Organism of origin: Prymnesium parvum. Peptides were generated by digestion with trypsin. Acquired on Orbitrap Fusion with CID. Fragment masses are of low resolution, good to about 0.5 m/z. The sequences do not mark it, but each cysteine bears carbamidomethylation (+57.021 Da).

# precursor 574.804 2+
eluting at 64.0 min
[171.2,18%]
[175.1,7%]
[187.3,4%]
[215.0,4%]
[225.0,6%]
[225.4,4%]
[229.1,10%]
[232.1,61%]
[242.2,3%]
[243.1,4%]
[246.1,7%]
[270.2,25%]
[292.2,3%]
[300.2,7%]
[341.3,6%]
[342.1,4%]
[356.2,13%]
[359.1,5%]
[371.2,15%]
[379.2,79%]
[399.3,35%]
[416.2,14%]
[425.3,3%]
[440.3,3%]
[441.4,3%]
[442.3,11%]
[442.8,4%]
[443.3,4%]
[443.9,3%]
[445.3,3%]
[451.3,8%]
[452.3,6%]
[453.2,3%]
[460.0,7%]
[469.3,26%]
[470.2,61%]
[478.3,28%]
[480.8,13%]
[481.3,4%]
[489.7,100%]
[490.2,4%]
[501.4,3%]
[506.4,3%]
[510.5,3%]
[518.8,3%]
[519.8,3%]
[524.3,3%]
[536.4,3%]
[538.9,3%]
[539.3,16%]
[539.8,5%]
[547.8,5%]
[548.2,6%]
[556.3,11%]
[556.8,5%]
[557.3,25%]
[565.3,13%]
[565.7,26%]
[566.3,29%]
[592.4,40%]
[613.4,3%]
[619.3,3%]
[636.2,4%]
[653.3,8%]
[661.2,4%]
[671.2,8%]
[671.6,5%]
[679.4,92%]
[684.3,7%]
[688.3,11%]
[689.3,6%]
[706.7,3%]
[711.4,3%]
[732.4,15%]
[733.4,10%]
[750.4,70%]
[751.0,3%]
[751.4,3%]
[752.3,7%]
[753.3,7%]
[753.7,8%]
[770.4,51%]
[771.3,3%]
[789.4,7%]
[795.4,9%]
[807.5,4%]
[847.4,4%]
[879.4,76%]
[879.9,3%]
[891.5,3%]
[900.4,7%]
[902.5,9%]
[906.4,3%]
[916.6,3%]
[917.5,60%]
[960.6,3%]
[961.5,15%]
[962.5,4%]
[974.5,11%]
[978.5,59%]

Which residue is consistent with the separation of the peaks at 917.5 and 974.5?
A residue mass of 57.0, that of glycine (G), matches the observed gap of 57.0.

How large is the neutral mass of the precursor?
1147.593 Da, found by subtracting 1.00728 from the m/z and multiplying the difference by 2.

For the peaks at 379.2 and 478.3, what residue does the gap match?
Delta = 99.1; match: valine (V) (residue mass 99.1).

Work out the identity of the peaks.
y1 +R at 175.1; y2 +G at 232.1; y3 +F at 379.2; y4 +V at 478.3; y5 +N at 592.4; y6 +S at 679.4; y7 +A at 750.4; y8 +E at 879.4; y9 +V at 978.5; y9++ at 489.7; b2 +AV at 171.2; b3 +V at 270.2; b4 +E at 399.3; b5 +A at 470.2; b6 +S at 557.3; b7 +N at 671.2; b8 +V at 770.4; b9 +F at 917.5; b10 +G at 974.5; y7-H2O at 732.4; y9-NH3 at 961.5; b7-H2O at 653.3; b8-H2O at 752.3; a3 at 242.2; a4 at 371.2; a5 at 442.3; b6-H2O or y10++ at 539.3; p-H2O++ at 565.7; b8 isotope at 771.3; y9-NH3 isotope at 962.5

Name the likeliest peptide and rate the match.
AVVEASNVFGR [99%]

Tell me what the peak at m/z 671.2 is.
Peak at m/z 671.2, assigned b7: the first 7 residues (AVVEASN), charge 1+.

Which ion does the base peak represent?
That's y9++ at m/z 489.7, in other words the last 9 residues (VEASNVFGR), charge 2+.

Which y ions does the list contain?
y1, y2, y3, y4, y5, y6, y7, y8 and y9.